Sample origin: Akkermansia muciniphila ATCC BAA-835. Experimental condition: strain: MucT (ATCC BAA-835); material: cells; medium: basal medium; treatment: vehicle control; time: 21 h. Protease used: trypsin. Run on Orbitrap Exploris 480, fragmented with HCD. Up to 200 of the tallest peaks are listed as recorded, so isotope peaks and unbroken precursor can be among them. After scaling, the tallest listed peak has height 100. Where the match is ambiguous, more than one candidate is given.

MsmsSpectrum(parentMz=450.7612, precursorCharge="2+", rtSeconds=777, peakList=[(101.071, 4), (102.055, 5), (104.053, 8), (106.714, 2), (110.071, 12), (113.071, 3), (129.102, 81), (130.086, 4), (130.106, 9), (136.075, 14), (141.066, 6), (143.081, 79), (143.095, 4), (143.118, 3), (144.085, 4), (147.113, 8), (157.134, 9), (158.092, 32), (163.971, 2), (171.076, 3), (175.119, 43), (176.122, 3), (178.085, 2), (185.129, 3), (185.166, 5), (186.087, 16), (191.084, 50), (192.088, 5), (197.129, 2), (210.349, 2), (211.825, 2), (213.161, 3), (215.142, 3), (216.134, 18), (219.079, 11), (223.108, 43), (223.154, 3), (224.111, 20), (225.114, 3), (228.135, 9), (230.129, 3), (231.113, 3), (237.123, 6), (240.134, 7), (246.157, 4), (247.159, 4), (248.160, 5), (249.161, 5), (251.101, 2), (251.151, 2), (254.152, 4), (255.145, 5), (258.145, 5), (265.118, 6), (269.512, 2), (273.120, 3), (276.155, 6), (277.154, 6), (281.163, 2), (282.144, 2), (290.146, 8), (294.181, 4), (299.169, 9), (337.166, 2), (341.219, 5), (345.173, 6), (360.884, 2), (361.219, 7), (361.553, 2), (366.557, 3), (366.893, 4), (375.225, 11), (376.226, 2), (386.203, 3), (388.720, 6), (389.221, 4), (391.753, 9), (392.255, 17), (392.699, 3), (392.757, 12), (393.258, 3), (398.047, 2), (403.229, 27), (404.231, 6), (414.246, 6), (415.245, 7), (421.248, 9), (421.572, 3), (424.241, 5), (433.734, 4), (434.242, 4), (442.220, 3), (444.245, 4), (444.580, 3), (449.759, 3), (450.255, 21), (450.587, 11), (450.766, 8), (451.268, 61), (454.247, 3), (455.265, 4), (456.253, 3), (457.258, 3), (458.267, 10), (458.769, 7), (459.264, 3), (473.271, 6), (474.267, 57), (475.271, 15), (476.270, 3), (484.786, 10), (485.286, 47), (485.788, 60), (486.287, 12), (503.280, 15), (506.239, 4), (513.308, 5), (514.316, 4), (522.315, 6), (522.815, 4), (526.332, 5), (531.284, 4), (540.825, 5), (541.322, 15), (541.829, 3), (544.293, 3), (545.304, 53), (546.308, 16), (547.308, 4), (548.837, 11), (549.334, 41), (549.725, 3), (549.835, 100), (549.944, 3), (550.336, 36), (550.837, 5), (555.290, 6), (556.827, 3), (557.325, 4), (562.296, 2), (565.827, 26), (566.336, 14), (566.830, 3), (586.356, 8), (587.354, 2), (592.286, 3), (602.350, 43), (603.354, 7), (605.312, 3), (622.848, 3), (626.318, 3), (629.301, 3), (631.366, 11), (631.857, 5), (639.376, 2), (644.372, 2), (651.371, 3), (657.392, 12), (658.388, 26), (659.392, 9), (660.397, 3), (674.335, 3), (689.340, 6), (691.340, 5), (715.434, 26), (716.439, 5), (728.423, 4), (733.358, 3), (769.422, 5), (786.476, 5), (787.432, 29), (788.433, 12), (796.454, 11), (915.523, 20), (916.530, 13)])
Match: NAIVQVEK - probable
Calculated mass: 899.5076 Da; Mass error: +0.2 ppm; Intensity explained: 16%; Order not shown by the fragments: none
Assignments:
129.102 y1-H2O
602.350 y5
158.092 a2
715.434 y6
186.087 b2
503.280 y4
375.225 y3
130.106 y1-H2O 13C
299.169 b3
147.113 y1
603.354 y5 13C
276.155 y2
258.145 y2-H2O
716.439 y6 13C
786.476 y7
102.055 imm E
101.071 imm Q
130.086 y1-NH3
376.226 y3 13C
282.144 b3-NH3
281.163 b3-H2O
Likely interfering peptide: SMSKKELAALDR (3+), giving y1 175.119, b2 219.079, y2 290.146, y3 403.229, y4 474.267, y5 545.304, y6 658.388, b6 691.340, y7 787.432, y8 915.523